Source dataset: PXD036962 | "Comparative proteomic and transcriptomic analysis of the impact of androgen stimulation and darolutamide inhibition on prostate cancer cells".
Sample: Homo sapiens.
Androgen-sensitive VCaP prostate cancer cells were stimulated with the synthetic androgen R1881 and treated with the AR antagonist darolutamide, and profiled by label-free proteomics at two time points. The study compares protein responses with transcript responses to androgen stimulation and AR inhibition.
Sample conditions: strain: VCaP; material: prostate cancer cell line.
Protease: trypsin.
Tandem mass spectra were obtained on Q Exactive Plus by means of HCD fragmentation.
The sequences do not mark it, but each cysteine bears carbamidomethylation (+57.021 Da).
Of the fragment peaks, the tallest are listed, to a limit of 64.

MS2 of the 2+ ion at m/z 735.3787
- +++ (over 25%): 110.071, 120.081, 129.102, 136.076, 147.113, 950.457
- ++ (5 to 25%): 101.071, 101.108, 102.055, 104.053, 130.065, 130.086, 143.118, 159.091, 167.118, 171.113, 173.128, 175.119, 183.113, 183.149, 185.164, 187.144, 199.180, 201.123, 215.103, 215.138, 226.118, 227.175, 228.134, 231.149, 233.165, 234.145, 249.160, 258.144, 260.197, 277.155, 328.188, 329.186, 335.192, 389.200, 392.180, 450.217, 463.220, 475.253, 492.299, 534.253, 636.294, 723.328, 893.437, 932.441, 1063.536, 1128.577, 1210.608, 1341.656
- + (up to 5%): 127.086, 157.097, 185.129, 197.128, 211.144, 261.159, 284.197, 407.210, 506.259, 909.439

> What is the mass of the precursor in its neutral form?
The expression (m/z − 1.00728) × 2 evaluates to 1468.743 Da.

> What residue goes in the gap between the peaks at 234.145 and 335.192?
A difference of 101.047 is observed; it matches threonine (T), residue mass 101.048.

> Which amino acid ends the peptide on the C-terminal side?
K, that is, lysine.

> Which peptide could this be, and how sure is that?
KMFIGGLSWDTSK
Match probability: 0.99

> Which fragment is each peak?
y(1)-H2O: 129.102
Imm-F: 120.081
y(9): 950.457
y(1): 147.113
y(11): 1210.608
y(1)-NH3: 130.086
y(10): 1063.536
Imm-W: 159.091
y(3): 335.192
y(2): 234.145
y(4): 450.217
y(6): 723.328
y(12): 1341.656
y(5): 636.294
a(1): 101.108
Imm-M: 104.053
y(8): 893.437
b(3)-H2O: 389.200
y(9)-H2O: 932.441
internal-GLS: 258.144
internal-IGG: 228.134
b(3): 407.210

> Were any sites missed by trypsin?
1, located after K1.

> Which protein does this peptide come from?
Heterogeneous nuclear ribonucleoprotein D-like (HNRNPDL, O14979), residues 149 to 161.

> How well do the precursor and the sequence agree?
The error is +3.0 ppm relative to the theoretical m/z of 735.3765.